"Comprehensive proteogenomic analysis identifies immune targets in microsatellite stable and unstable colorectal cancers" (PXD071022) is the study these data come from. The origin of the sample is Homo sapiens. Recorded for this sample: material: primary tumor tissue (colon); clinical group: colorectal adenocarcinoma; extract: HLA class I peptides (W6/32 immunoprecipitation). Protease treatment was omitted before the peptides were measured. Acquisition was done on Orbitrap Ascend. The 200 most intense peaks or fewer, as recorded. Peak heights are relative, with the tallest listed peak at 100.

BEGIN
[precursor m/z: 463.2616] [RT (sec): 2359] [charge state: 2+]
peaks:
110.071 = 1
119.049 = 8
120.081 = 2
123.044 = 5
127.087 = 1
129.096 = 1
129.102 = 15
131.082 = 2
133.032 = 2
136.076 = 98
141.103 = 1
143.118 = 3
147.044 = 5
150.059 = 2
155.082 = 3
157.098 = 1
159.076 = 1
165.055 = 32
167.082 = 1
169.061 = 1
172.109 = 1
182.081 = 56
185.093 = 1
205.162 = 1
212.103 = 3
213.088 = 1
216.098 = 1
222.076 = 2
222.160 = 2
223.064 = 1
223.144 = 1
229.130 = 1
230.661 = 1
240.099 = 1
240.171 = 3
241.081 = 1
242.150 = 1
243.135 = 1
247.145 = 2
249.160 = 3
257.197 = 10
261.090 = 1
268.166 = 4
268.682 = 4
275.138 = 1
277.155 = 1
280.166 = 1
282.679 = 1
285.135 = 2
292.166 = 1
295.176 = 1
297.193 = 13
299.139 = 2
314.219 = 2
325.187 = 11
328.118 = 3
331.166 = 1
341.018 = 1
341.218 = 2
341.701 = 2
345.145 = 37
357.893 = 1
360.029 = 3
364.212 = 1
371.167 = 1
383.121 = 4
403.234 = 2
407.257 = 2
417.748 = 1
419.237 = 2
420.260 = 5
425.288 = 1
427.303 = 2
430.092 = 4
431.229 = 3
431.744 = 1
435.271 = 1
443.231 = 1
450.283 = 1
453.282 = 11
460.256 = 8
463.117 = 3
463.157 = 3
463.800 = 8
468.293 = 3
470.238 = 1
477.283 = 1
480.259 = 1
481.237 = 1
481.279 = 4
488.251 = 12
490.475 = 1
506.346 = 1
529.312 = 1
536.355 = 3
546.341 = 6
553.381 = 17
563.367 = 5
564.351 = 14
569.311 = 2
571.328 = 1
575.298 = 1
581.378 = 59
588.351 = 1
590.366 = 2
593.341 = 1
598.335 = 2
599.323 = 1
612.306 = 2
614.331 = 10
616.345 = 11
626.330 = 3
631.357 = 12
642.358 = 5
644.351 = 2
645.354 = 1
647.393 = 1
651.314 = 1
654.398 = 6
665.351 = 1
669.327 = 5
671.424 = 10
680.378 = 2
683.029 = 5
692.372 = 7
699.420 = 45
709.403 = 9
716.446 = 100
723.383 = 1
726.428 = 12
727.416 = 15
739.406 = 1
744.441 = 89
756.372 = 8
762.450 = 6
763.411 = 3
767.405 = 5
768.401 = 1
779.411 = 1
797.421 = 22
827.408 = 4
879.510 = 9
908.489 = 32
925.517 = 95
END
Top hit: KKGPGLYY 0.99
Modifications: none | Precursor error: +1.9 ppm | Intensity explained: 62% | Backbone bonds with an ion: 6 of 7 | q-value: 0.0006 | From protein: Proteasome subunit beta type-8 (PSMB8, P28062) | Organism: Homo sapiens | Observed mass: 924.509 Da | Order not shown by the fragments: P4-G5
Explained peaks: 182.08 y1, 345.15 y2, 612.31 y5, 669.33 y6, 797.42 y7, 257.20 b2, 314.22 b3, 468.29 b5, 581.38 b6, 744.44 b7, 240.17 b2-NH3, 297.19 b3-NH3, 450.28 b5-H2O, 563.37 b6-H2O, 564.35 b6-NH3, 282.68 b6-NH3^2, 726.43 b7-H2O, 727.42 b7-NH3, 364.21 b7-NH3^2, 553.38 a6, 716.45 a7, 925.52 p, 127.09 int(GP-CO), 155.08 int(GP), 212.10 int(GPG), 249.16 int(LY-CO), 268.17 int(PGL), 277.16 int(LY), 325.19 int(GPGL), 431.23 int(PGLY), 136.08 Y immonium